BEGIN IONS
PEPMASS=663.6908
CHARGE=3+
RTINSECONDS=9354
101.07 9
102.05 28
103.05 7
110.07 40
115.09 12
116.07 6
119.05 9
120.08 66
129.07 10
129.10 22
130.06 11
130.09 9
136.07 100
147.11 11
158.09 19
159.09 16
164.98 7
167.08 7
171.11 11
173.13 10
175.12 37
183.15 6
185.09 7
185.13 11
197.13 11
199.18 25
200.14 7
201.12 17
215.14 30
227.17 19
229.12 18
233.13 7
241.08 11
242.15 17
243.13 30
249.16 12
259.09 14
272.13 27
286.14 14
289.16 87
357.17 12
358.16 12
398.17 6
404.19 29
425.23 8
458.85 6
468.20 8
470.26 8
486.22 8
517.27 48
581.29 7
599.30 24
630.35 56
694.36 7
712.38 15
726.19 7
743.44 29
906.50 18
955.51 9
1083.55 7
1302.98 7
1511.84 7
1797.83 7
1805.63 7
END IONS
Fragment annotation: 175.12 y1, 289.16 y2, 404.19 y3, 517.27 y4, 630.35 y5, 743.44 y6, 906.50 y7, 243.13 b2, 358.16 b3, 599.30 b6, 712.38 b7, 1083.55 b10, 158.09 y1-NH3, 272.13 y2-NH3, 581.29 b6-H2O, 215.14 a2, 101.07 int GA-CO, 129.07 int GA, 171.11 int LG, 185.13 int AL, 199.18 int LL-CO, 201.12 int DL-CO, 227.17 int LL, 229.12 int DL, 241.08 int EE-H2O, 242.15 int LGA, 259.09 int EE, 286.14 int DLG, 357.17 int DLGA, 102.05 immonium E, 136.07 immonium Y
Best hit: IEDLGALLEEYLILDNR (confidence 0.99)
Mods: none | Chemical formula: C89H145N21O30 | Precursor mass error: +2.0 ppm | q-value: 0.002 | Source protein: BMA-SPC-1 (Bma-spc-1, A0A0H5S2L4) | Residues: 2216-2232 | Measured neutral mass: 1988.051 Da | Stretches of unproven order: I1-E2, L4-A6, L8-E10

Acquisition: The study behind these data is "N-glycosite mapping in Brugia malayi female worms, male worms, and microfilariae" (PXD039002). The sample originates from Brugia malayi. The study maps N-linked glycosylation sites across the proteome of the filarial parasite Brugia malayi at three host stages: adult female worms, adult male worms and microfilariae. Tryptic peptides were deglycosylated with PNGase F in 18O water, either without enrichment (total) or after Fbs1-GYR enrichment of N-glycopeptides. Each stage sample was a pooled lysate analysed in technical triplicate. The sample: material: microfilariae; time: microfilariae; treatment: PNGase F deglycosylation in 18O water; extract: total tryptic peptides (no enrichment). The proteins underwent trypsin digestion. Note that the data were acquired on Q Exactive with HCD fragmentation.